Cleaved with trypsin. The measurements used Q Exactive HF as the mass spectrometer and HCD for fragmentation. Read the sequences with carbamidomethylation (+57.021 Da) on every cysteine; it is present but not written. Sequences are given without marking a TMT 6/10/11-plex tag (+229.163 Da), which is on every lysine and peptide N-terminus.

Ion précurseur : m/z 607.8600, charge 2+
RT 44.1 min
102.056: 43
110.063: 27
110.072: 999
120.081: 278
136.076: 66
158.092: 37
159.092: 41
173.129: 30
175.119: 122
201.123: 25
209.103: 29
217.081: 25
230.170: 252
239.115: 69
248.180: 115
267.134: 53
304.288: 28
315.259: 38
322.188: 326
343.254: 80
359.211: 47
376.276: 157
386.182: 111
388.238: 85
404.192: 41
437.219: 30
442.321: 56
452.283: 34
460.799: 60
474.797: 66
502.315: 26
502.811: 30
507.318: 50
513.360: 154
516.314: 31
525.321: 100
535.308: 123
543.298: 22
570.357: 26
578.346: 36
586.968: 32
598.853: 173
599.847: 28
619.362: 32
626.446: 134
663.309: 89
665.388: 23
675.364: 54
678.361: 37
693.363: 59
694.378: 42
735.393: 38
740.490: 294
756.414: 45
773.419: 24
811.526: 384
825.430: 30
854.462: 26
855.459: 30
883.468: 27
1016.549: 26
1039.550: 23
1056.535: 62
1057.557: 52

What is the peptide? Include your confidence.
IVALNAHTF
Assignment confidence: 99%
Next best: none found

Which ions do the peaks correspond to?
110.07 [imm(H)], 811.53 [b6], 740.49 [b5], 120.08 [imm(F)], 230.17 [intact tag], 598.85 [precursor-H2O²⁺], 513.36 [b3], 626.45 [b4], 386.18 [y3-H2O], 525.32 [b8²⁺], 343.25 [b1], 239.12 [int. HT], 474.80 [b7²⁺], 442.32 [b2], 267.13 [y2], 404.19 [y3], 315.26 [a1], 516.31 [b8-H2O²⁺], 209.10 [int. AH], 854.46 [y8-H2O]

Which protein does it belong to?
rRNA 2'-O-methyltransferase fibrillarin (Fbl, P22509), residues 251 to 259; the same sequence is also encoded elsewhere (other genes: 1).

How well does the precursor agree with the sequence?
The m/z should be 607.8584 in theory, so the error is +2.7 ppm.